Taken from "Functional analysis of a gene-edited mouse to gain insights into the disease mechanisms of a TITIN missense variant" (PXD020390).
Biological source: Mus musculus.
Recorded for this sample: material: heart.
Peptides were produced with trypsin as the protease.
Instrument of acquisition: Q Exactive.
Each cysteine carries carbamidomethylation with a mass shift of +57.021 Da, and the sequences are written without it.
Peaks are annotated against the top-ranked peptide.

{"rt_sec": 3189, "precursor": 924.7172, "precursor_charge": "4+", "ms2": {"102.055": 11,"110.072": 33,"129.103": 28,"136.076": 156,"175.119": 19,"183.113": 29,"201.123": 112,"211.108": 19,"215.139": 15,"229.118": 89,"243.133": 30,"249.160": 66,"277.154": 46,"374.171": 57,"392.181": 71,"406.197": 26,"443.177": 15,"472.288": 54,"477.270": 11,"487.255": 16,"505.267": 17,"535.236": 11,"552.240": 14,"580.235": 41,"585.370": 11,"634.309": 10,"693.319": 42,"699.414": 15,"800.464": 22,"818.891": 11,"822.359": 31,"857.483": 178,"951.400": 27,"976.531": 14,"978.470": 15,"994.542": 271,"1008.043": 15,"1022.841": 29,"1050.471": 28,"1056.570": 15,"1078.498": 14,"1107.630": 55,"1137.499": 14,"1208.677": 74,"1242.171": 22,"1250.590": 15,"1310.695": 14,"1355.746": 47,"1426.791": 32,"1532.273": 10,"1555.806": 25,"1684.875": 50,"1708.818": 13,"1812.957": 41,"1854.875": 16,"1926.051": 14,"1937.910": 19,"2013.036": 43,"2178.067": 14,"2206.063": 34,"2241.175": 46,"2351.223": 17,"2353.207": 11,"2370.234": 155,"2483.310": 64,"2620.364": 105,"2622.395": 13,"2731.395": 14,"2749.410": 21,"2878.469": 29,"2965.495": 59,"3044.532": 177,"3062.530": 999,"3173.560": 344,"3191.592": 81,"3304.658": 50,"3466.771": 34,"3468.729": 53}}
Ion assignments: 175.119 = y1, 472.288 = y4, 585.370 = y5, 699.414 = y6, 800.464 = y7, 857.483 = y8, 994.542 = y9, 1107.630 = y10, 1208.677 = y11, 1355.746 = y12, 1426.791 = y13, 1555.806 = y14, 1684.875 = y15, 1812.957 = y16, 1926.051 = y17, 1056.570 = y19(2+), 2241.175 = y20, 2370.234 = y21, 2483.310 = y22, 1242.171 = y22(2+), 2620.364 = y23, 1310.695 = y23(2+), 2749.410 = y24, 2878.469 = y25, 2965.495 = y26, 3062.530 = y27, 3191.592 = y28, 3304.658 = y29, 229.118 = b2, 392.181 = b3, 505.267 = b4, 634.309 = b5, 976.531 = y9-H2O, 2353.207 = y21-NH3, 2731.395 = y24-H2O, 3044.532 = y27-H2O, 3173.560 = y28-H2O, 211.108 = b2-H2O, 374.171 = b3-H2O, 487.255 = b4-H2O, 102.055 = a1, 201.123 = a2, 477.270 = a4, 215.139 = int(TI), 243.133 = int(LE), 249.160 = int(YL-CO), 277.154 = int(YL), 406.197 = int(YLE), 443.177 = int(EPSE), 580.235 = int(PSEEH), 693.319 = int(PSEEHI), 110.072 = Imm-H, 136.076 = Imm-Y
Shortlist: {"EVYLEPSEEHIEEVSLKEEAFTIHGTNLPVTR": "99%"}
PTMs: none; Chemical formula: C164H255N41O56; Bond coverage: 27 of 31; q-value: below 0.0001; Protein match: Laminin subunit alpha-2 (Lama2, Q60675); Location: 636-667; Neutral mass: 3694.840 Da; Residues the ladder does not order: E1-V2, V14-S15, P29-T31